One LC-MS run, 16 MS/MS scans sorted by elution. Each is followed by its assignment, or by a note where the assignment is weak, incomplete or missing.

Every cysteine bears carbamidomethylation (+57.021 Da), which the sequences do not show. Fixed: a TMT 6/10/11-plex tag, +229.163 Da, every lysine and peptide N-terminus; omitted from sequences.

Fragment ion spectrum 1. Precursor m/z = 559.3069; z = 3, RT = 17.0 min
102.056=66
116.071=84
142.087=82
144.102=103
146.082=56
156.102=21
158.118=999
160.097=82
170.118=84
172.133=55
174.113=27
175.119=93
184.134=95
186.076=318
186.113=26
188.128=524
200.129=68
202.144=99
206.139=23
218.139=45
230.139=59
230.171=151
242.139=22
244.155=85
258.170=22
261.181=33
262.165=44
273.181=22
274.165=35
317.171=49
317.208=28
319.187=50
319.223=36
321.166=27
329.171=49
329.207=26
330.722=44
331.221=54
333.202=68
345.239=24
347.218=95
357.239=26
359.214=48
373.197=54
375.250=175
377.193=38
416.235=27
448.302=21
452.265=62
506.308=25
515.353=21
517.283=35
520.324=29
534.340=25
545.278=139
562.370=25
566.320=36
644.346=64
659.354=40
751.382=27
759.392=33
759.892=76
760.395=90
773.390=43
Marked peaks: 175.119 y1, 330.722 y3 2+, 452.265 y5 2+, 566.320 y7 2+, 659.354 y9 2+, 359.214 b1, 416.235 b2, 545.278 b3, 644.346 b4, 773.390 b5, 515.353 y2-NH3, 331.221 a1, 517.283 a3, 102.056 Imm-E, 230.171 cleaved tag
Interpretation: EGEVENEQKR
Assignment confidence: 0.80

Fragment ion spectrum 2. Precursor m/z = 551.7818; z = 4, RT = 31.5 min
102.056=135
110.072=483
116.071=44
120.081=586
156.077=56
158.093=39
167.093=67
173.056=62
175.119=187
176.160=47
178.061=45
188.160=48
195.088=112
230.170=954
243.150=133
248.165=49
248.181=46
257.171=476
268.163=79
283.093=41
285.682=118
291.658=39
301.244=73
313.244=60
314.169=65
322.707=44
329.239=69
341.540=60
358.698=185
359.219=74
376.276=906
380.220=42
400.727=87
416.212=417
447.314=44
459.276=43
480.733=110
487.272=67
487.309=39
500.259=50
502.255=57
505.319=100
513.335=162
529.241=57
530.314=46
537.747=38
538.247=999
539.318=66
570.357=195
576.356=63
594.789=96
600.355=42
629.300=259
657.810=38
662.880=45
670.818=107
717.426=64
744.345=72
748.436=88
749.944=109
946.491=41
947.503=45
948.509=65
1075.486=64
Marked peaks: 376.276 y1, 513.335 y2, 257.171 y2 2+, 570.357 y3, 285.682 y3 2+, 717.426 y4, 359.219 y4 2+, 358.698 b5 2+, 416.212 b6 2+, 480.733 b7 2+, 1075.486 b8, 538.247 b8 2+, 594.789 b9 2+, 629.300 b10 2+, 744.345 b12 2+, 500.259 y7-NH3 2+, 529.241 b8-H2O 2+, 670.818 b11-H2O 2+, 167.093 int. GH-CO, 173.056 int. GD, 195.088 int. GH, 102.056 Imm-E, 110.072 Imm-H, 120.081 Imm-F, 230.170 cleaved tag
Interpretation: ASRGDDEDIS[Dehydrated]TEFGHK
Assignment confidence: 0.85
Mods: dehydration on S10 | Precursor error: +3.2 ppm | Matched intensity: 74% | Source protein: Histidine-rich calcium-binding protein (Hrc, Q9WVE4) | Species: Mus musculus | Order taken from the database: A1-D5, T11-E12

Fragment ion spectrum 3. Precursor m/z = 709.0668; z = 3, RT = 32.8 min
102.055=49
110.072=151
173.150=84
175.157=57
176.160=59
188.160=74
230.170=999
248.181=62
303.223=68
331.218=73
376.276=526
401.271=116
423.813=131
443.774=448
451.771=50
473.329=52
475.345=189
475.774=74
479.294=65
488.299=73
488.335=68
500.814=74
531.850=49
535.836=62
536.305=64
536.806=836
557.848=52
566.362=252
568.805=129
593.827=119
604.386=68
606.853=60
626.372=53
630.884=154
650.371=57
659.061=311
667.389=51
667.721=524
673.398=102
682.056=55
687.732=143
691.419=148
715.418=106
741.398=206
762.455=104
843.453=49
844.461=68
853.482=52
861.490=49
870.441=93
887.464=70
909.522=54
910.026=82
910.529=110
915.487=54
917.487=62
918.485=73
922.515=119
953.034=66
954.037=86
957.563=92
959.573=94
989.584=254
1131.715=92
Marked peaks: 376.276 y1, 475.345 y2, 604.386 y3, 691.419 y4, 762.455 y5, 989.584 y7, 331.218 b1, 475.774 b4 2+, 568.805 b6 2+, 303.223 a1, 687.732 parent-CH4SO 3+, 102.055 Imm-E, 230.170 cleaved tag
Interpretation: TM[Oxidation]KDAN[Deamidated]NLASEVK
Assignment confidence: 0.98
Mods: oxidation on M2 and deamidation on N6 | Precursor error: +3.8 ppm | Matched intensity: 32% | Order taken from the database: M2-D4, A5-N6, N7-L8

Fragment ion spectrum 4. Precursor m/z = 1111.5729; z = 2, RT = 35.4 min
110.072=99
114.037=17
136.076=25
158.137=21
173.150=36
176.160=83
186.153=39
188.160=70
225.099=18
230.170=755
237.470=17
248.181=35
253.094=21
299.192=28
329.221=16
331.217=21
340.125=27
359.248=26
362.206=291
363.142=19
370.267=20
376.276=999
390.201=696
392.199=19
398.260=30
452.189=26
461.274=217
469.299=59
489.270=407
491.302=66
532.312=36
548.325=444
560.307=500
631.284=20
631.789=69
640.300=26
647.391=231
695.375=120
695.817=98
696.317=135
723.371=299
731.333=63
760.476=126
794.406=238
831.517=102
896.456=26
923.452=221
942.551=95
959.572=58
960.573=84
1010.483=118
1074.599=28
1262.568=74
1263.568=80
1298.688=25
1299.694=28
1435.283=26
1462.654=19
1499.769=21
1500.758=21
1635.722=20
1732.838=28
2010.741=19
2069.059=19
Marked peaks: 376.276 y1, 491.302 y2, 548.325 y3, 647.391 y4, 760.476 y5, 831.517 y6, 959.572 y7, 1074.599 y8, 1298.688 y10, 390.201 b1, 489.270 b2, 560.307 b3, 723.371 b4, 794.406 b5, 923.452 b6, 1010.483 b7, 1262.568 b9, 631.789 b9 2+, 695.817 b10 2+, 731.333 b11 2+, 359.248 y1-NH3, 942.551 y7-NH3, 362.206 a1, 461.274 a2, 532.312 a3, 695.375 a4, 225.099 int. SH, 253.094 int. HD, 340.125 int. SHD, 452.189 int. HDQA, 110.072 Imm-H, 136.076 Imm-Y, 230.170 cleaved tag, 696.317 b10 2+ iso1, 960.573 y7 iso1, 1263.568 b9 iso1, 1299.694 y10 iso1
Interpretation: CVAYAESHDQALVGDK via the M+1 peak
Assignment confidence: 0.99
Mods: only the fixed ones | Matched intensity: 90% | Order taken from the database: none

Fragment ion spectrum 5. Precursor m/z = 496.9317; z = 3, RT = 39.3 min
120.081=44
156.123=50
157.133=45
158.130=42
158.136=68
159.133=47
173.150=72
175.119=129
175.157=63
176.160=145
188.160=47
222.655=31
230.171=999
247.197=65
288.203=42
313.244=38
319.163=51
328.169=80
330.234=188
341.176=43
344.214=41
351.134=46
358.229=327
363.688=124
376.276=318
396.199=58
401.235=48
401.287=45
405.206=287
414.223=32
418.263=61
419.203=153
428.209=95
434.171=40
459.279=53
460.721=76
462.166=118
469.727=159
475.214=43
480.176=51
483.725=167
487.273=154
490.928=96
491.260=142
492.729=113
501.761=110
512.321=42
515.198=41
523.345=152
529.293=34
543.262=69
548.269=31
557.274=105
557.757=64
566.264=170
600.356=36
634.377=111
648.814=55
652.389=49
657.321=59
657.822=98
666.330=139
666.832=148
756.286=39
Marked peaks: 376.276 y1, 523.345 y2, 501.761 y6 2+, 358.229 b1, 487.273 b2, 600.356 b3, 557.274 y7-H2O 2+, 330.234 a1, 459.279 a2, 490.928 parent-H2O 3+, 491.260 parent-NH3 3+, 480.176 int. IAQE[Cation:Ca], 120.081 Imm-F, 230.171 cleaved tag
Interpretation: QEIAQEFK with a calcium ion in place of two protons (+37.947 Da) (unlocalised)
Assignment confidence: 0.90
Source protein: Annexin A5 (Anxa5, P48036) | Species: Mus musculus

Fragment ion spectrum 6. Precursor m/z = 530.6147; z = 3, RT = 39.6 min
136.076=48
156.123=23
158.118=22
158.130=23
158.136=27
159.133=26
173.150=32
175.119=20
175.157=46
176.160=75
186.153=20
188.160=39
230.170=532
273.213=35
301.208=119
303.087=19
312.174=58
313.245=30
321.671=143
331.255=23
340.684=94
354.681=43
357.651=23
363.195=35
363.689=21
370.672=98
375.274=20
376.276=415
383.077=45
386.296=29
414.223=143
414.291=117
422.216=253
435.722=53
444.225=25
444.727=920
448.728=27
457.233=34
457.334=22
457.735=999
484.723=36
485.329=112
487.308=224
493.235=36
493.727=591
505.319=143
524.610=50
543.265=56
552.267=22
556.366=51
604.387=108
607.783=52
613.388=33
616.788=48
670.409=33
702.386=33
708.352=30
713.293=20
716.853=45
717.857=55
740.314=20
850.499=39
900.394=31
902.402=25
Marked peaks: 376.276 y1, 505.319 y2, 604.387 y3, 301.208 b1, 414.291 b2, 485.329 b3, 556.366 b4, 613.388 b5, 670.409 b6, 487.308 y2-H2O, 370.672 y4-NH3 2+, 273.213 a1, 386.296 a2, 457.334 a3, 524.610 parent-H2O 3+, 136.076 Imm-Y, 230.170 cleaved tag
Interpretation: ALAAGGYDVEK + a calcium ion in place of two protons (+37.947 Da) (site open)
Assignment confidence: 0.90

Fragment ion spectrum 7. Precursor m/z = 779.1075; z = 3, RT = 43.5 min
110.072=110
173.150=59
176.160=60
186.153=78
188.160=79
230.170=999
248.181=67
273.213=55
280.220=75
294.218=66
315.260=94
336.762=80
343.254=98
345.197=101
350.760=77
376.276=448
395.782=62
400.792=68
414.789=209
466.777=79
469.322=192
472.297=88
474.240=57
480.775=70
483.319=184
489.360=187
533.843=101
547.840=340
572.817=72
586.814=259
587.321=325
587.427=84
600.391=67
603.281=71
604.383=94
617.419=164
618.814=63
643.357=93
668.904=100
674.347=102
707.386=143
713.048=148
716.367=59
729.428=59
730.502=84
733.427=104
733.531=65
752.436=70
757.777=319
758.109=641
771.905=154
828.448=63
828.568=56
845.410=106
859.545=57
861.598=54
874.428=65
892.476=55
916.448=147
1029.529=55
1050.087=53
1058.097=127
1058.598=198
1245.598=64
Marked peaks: 376.276 y1, 733.531 y2, 861.598 y3, 343.254 b1, 472.297 b2, 587.321 b3, 716.367 b4, 845.410 b5, 916.448 b6, 1029.529 b7, 315.260 a1, 757.777 parent-CH4SO 3+, 230.170 cleaved tag, 758.109 parent-CH4SO 3+ iso1
Interpretation: IEDEQ[Deamidated]ALGM[Oxidation]QLQKK
Assignment confidence: 0.99
Mods: deamidation on Q5 and oxidation on M9 | Precursor error: -2.9 ppm | Matched intensity: 41% | Order taken from the database: G8-L11

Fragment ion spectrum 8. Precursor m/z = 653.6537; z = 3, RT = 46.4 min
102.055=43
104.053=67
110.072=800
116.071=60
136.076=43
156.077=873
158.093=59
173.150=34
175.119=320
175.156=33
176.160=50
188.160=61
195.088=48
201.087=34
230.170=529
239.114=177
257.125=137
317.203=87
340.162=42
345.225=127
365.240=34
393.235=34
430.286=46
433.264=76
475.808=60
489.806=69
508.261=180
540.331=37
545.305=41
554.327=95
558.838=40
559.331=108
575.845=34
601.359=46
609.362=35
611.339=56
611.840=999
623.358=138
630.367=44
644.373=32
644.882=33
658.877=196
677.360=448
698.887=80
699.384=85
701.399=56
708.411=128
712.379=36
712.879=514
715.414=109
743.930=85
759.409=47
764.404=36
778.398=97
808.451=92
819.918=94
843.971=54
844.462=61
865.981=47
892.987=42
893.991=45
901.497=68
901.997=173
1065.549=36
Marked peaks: 156.077 y1, 257.125 y2, 393.235 b1, 508.261 b2, 433.264 b3 2+, 489.806 b4 2+, 554.327 b5 2+, 611.840 b6 2+, 677.360 b7 2+, 712.879 b8 2+, 778.398 b9 2+, 239.114 y2-H2O, 340.162 y3-CH4SO, 365.240 a1, 102.055 Imm-E, 104.053 Imm-M, 110.072 Imm-H, 136.076 Imm-Y, 230.170 cleaved tag
Interpretation: YDKIEDMAMM[Oxidation]TH
Assignment confidence: 0.80
Not ruled out: YDKIEDMAM[Oxidation]MTH [0.15]

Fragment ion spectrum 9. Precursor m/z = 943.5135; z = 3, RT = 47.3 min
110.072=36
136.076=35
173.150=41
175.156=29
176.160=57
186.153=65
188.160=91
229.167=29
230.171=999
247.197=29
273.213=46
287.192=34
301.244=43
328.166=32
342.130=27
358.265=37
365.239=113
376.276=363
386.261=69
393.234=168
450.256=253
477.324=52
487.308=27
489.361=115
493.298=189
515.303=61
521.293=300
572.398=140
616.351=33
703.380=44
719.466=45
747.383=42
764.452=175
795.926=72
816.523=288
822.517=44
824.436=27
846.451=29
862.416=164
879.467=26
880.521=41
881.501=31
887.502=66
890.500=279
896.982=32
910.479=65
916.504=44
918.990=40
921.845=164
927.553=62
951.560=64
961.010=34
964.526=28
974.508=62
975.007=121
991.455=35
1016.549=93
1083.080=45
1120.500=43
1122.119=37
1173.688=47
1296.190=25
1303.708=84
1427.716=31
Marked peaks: 376.276 y1, 489.361 y2, 880.521 y5, 393.234 b1, 450.256 b2, 521.293 b3, 747.383 b5, 862.416 b6, 991.455 b7, 1120.500 b8, 795.926 b10 2+, 846.451 b11 2+, 910.479 b12 2+, 974.508 b13 2+, 358.265 y1-H2O, 572.398 y3-CH4SO, 719.466 y4-CH4SO, 816.523 y5-CH4SO, 1173.688 y8-CH4SO, 365.239 a1, 493.298 a3, 921.845 parent-CH4SO 3+, 342.130 int. PED, 136.076 Imm-Y, 230.171 cleaved tag, 975.007 b13 2+ iso1
Interpretation: YGAPEDEELKTQQPFM[Oxidation]LK via the M+1 peak
Assignment confidence: 0.85
Not ruled out: YGAPEDEELKTQQP[Oxidation]FMLK via the M+1 peak [0.15]
Mods: oxidation on M16 | Matched intensity: 66% | Source protein: Tubulin-specific chaperone E (Tbce, Q8CIV8) | Species: Mus musculus | Order taken from the database: P4-E5, L9-K10, P14-M16

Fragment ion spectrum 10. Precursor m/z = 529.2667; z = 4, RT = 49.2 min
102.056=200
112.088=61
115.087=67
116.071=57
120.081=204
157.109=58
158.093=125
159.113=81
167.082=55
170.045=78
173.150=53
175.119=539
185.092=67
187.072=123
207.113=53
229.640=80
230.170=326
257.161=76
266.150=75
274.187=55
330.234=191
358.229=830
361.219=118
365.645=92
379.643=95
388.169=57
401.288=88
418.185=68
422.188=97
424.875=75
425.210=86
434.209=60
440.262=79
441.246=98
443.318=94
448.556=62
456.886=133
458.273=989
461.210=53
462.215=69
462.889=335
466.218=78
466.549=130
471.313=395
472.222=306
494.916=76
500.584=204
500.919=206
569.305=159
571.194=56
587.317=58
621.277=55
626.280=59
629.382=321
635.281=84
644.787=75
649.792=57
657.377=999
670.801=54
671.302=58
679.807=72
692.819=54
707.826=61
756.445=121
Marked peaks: 175.119 y1, 274.187 y2, 361.219 y3, 458.273 y4, 229.640 y4 2+, 679.807 y13 2+, 358.229 b1, 471.313 b2, 657.377 b4, 756.445 b5, 157.109 y1-H2O, 158.093 y1-NH3, 257.161 y2-NH3, 440.262 y4-H2O, 441.246 y4-NH3, 418.185 y7-NH3 2+, 461.210 y8-H2O 2+, 635.281 y12-H2O 2+, 670.801 y13-H2O 2+, 330.234 a1, 443.318 a2, 629.382 a4, 167.082 int. PS-H2O, 185.092 int. PS, 187.072 int. GE, 102.056 Imm-E, 112.088 Imm-R-NH3, 120.081 Imm-F, 230.170 cleaved tag, 671.302 y13-H2O 2+ iso1
Interpretation: QLGEVASFGGSNIEPSVR with a calcium ion in place of two protons (+37.947 Da) (unlocalised)
Assignment confidence: 0.40

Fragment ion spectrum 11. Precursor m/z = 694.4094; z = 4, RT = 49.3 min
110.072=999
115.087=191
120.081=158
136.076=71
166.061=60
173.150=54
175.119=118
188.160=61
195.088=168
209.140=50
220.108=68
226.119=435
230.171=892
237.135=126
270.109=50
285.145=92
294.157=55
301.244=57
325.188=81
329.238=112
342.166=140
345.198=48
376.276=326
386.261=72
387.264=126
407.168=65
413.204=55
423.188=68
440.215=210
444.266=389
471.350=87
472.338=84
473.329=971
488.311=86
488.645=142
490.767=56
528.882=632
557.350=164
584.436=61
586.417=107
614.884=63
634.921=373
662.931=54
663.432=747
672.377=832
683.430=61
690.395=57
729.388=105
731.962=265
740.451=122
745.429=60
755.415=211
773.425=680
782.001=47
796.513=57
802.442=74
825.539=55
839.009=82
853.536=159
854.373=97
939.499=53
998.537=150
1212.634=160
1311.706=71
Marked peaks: 376.276 y1, 473.329 y2, 586.417 y3, 472.338 y4 2+, 528.882 y5 2+, 634.921 y7 2+, 663.432 y8 2+, 731.962 y9 2+, 488.311 y9 3+, 839.009 y11 2+, 329.238 b1, 444.266 b2, 557.350 b3, 672.377 b4, 773.425 b5, 998.537 b7, 1212.634 b9, 1311.706 b10, 755.415 b5-H2O, 301.244 a1, 745.429 a5, 195.088 int. HG, 209.140 int. VH-CO, 226.119 int. PQ, 237.135 int. VH, 270.109 int. GPD, 294.157 int. VHG, 325.188 int. PQV, 407.168 int. HGPD, 440.215 int. PQVD, 471.350 int. LK, 584.436 int. LKI, 683.430 int. PDLK, 796.513 int. PDLKI, 110.072 Imm-H, 230.171 cleaved tag, 488.645 y9 3+ iso1
Interpretation: VDIDTPQVDVHGPDLKIPK via the M+1 peak
Assignment confidence: 0.99
Mods: only the fixed ones | Matched intensity: 81% | Source protein: AHNAK nucleoprotein (Ahnak, E9Q616) | Species: Mus musculus | Order taken from the database: P6-Q7, P13-D14

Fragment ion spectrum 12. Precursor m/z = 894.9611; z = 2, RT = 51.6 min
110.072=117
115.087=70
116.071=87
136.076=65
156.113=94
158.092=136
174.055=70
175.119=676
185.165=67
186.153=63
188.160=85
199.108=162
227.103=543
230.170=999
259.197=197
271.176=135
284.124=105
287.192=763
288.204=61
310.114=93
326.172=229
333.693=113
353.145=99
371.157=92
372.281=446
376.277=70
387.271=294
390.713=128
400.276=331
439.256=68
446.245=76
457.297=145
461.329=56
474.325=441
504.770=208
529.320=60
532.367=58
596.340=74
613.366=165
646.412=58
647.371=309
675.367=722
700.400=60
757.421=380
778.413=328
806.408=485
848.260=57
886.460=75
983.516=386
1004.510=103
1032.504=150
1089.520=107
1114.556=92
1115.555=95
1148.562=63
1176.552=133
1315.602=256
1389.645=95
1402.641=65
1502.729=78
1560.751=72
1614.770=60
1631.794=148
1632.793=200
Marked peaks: 175.119 y1, 288.204 y2, 387.271 y3, 613.366 y5, 700.400 y6, 757.421 y7, 886.460 y8, 983.516 y9, 1114.556 y10, 1389.645 y12, 1502.729 y13, 287.192 b1, 400.276 b2, 457.297 b3, 675.367 b4, 806.408 b5, 1032.504 b7, 1089.520 b8, 1176.552 b9, 1402.641 b11, 158.092 y1-NH3, 271.176 y2-NH3, 596.340 y5-NH3, 1315.602 y11-NH3, 259.197 a1, 372.281 a2, 647.371 a4, 778.413 a5, 1004.510 a7, 1148.562 a9, 199.108 int. PE-CO, 227.103 int. PE, 284.124 int. PEG, 326.172 int. PEV, 371.157 int. PEGS, 439.256 int. PEVL, 230.170 cleaved tag, 1115.555 y10 iso1
Interpretation: GIGW[Dioxidation]MPEGSPEVLR
Assignment confidence: 0.90
Mods: dioxidation on W4 | Precursor error: -0.1 ppm | Matched intensity: 78% | Source protein: Nebulin (Neb, A0A571BF58) | Species: Mus musculus | Order taken from the database: P10-E11

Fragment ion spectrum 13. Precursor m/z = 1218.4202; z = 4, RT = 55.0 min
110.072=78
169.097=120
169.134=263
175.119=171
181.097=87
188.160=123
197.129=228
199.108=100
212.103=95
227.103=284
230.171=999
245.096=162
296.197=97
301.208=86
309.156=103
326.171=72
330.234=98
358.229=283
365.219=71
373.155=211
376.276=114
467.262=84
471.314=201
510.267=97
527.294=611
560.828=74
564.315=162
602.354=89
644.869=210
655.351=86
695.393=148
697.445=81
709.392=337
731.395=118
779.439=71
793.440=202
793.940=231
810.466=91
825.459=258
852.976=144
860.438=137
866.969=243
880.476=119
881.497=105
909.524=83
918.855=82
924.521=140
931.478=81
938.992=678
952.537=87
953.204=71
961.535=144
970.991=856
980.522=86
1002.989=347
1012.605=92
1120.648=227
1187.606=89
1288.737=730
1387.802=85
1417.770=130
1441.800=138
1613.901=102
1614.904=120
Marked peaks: 175.119 y1, 527.294 y5, 655.351 y6, 825.459 y8, 924.521 y9, 1120.648 y11, 560.828 y11 2+, 1387.802 y14, 1613.901 y16, 358.229 b1, 471.314 b2, 602.354 b3, 731.395 b4, 860.438 b5, 931.478 b6, 1288.737 b7, 644.869 b7 2+, 1417.770 b8, 709.392 b8 2+, 793.440 b10 2+, 866.969 b11 2+, 810.466 b15 3+, 1441.800 b19 2+, 961.535 b19 3+, 510.267 y5-NH3, 330.234 a1, 169.097 int. PA, 169.134 int. VP-CO, 197.129 int. VP, 199.108 int. EP-CO, 212.103 int. PN, 227.103 int. EP, 245.096 int. PM[Oxidation], 296.197 int. PVV, 326.171 int. PEV, 365.219 int. VPAP, 373.155 int. PM[Oxidation]Q, 697.445 int. PELK, 230.171 cleaved tag, 793.940 b10 2+ iso1, 1614.904 y16 iso1
Interpretation: QLMEEAKEPAFPELKPNLEPM[Oxidation]QPEVPAPVVGLQPPASR via the M+3 peak
Assignment confidence: 0.80
Not ruled out: QLMEEAKEPAFPELKPNLEP[Oxidation]MQPEVPAPVVGLQPPASR via the M+3 peak [0.15]
Source protein: Proline-rich protein 33 (Prr33, Q8C494) | Species: Mus musculus

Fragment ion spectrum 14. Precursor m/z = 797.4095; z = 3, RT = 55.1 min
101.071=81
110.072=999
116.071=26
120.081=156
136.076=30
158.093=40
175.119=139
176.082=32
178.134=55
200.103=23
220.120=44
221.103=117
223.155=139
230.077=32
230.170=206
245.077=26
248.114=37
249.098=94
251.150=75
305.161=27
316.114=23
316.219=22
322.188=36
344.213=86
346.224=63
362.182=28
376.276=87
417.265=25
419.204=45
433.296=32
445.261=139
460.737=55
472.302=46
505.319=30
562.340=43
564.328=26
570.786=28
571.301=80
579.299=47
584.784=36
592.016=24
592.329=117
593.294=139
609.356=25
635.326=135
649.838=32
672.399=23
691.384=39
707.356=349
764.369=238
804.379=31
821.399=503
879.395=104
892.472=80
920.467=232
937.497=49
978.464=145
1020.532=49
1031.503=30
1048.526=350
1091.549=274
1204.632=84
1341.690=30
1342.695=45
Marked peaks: 175.119 y1, 322.188 y2, 635.326 y5, 764.369 y6, 879.395 y7, 978.464 y8, 1091.549 y9, 1204.632 y10, 1341.690 y11, 344.213 b1, 445.261 b2, 592.329 b3, 707.356 b4, 821.399 b5, 920.467 b6, 1048.526 b7, 593.294 b8 2+, 649.838 b9 2+, 158.093 y1-NH3, 305.161 y2-NH3, 419.204 y3-NH3, 804.379 b5-NH3, 1031.503 b7-NH3, 584.784 b8-NH3 2+, 316.219 a1, 417.265 a2, 892.472 a6, 1020.532 a7, 200.103 int. AQ, 223.155 int. HI-CO, 230.077 int. DN, 245.077 int. DE, 251.150 int. HI, 316.114 int. DEA, 101.071 Imm-Q, 110.072 Imm-H, 120.081 Imm-F, 230.170 cleaved tag, 1342.695 y11 iso1
Interpretation: NTFDNVQHIIVDEAQNFR via the M+1 peak
Assignment confidence: 0.99
Mods: only the fixed ones | Matched intensity: 82% | Order taken from the database: A14-N16

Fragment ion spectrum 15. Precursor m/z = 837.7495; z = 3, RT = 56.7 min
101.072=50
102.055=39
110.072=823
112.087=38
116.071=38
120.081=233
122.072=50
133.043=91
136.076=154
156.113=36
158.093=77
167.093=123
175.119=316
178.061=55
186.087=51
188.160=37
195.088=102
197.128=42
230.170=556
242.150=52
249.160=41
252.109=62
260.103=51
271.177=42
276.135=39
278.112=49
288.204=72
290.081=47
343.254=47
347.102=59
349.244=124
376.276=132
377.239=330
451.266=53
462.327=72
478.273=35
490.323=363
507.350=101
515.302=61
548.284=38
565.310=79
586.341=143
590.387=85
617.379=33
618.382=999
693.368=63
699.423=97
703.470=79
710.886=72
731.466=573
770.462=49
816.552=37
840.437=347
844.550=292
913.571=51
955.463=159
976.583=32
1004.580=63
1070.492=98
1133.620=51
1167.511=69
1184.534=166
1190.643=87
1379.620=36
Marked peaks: 175.119 y1, 288.204 y2, 451.266 y3, 565.310 y4, 693.368 y5, 840.437 y6, 955.463 y7, 1070.492 y8, 1184.534 y9, 377.239 b1, 490.323 b2, 618.382 b3, 731.466 b4, 844.550 b5, 1004.580 b6, 1133.620 b7, 1190.643 b8, 158.093 y1-NH3, 271.177 y2-NH3, 548.284 y4-NH3, 1167.511 y9-NH3, 349.244 a1, 462.327 a2, 590.387 a3, 703.470 a4, 816.552 a5, 976.583 a6, 167.093 int. GH-CO, 195.088 int. GH, 242.150 int. LQ, 252.109 int. HN, 276.135 int. FQ, 278.112 int. NY, 290.081 int. CE, 347.102 int. CEG, 101.072 Imm-Q, 102.055 Imm-E, 110.072 Imm-H, 112.087 Imm-R-NH3, 120.081 Imm-F, 133.043 Imm-C(cam), 136.076 Imm-Y, 230.170 cleaved tag
Interpretation: FLQLLCEGHNN[Deamidated]DFQNYLR
Assignment confidence: 0.98
Mods: deamidation on N11 | Precursor error: +2.0 ppm | Matched intensity: 85% | Source protein: Ryanodine receptor 1 (Ryr1, E9PZQ0) | Species: Mus musculus | Order taken from the database: none

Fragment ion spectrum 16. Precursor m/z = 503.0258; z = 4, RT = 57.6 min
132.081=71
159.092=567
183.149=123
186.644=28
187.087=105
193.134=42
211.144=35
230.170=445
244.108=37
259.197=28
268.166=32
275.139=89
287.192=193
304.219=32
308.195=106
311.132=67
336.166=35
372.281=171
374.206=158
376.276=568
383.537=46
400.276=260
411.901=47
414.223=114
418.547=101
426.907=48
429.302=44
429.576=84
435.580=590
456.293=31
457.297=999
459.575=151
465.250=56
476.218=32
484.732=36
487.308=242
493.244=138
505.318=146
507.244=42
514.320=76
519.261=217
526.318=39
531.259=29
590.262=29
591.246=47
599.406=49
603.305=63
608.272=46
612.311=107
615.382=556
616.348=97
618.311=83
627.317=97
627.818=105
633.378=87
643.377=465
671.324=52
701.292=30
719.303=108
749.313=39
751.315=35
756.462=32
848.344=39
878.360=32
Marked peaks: 376.276 y1, 505.318 y2, 633.378 y3, 627.317 y9 2+, 287.192 b1, 400.276 b2, 457.297 b3, 643.377 b4, 756.462 b5, 487.308 y2-H2O, 616.348 y3-NH3, 484.732 y6-H2O 2+, 618.311 y9-H2O 2+, 259.197 a1, 372.281 a2, 429.302 a3, 615.382 a4, 183.149 int. IP-CO, 211.144 int. IP, 244.108 int. GW, 268.166 int. PIG, 159.092 Imm-W, 230.170 cleaved tag, 627.818 y9 2+ iso1
Interpretation: GIGWIPIGSLDQEK with a calcium ion in place of two protons (+37.947 Da) (unlocalised)
Assignment confidence: 0.90
Source protein: Nebulin (Neb, A0A571BF58) | Species: Mus musculus

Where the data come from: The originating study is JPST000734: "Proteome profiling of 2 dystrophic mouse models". The analysed material came from Mus musculus. Recorded for this sample: strain: C57BL/6 background; material: tibialis anterior muscle; health: mixed: healthy and Duchenne muscular dystrophy models; time: 16 weeks of age; multiplexed genotypes: wild type, mdx, mdx52 (3 mice each); fraction: IEF fraction 48. For digestion, trypsin was used. Spectra were acquired by HCD fragmentation; the instrument was Q Exactive.